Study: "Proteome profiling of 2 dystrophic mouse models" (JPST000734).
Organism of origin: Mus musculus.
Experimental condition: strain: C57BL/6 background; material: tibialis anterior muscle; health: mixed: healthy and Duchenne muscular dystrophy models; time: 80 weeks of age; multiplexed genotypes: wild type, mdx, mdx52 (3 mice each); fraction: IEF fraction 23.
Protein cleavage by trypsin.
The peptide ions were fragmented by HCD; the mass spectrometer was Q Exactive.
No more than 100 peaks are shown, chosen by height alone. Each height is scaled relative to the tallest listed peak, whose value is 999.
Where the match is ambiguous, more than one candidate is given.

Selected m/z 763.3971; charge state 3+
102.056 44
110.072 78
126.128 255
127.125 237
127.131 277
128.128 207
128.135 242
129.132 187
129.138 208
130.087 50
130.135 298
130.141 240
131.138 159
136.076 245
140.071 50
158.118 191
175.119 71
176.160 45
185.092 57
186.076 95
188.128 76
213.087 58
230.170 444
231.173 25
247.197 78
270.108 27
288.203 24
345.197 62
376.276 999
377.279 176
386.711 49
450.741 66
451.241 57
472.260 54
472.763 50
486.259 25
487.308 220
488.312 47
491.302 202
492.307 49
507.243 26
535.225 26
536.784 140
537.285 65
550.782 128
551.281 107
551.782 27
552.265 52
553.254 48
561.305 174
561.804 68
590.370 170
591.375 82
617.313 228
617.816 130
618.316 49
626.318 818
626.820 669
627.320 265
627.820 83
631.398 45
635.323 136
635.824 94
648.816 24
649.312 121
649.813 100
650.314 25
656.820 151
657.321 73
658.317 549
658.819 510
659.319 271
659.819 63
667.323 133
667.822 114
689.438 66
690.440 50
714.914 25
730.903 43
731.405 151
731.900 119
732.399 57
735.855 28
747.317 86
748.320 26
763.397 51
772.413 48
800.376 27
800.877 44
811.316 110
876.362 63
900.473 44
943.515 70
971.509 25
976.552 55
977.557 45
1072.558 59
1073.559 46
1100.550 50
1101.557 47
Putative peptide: no peptide assigned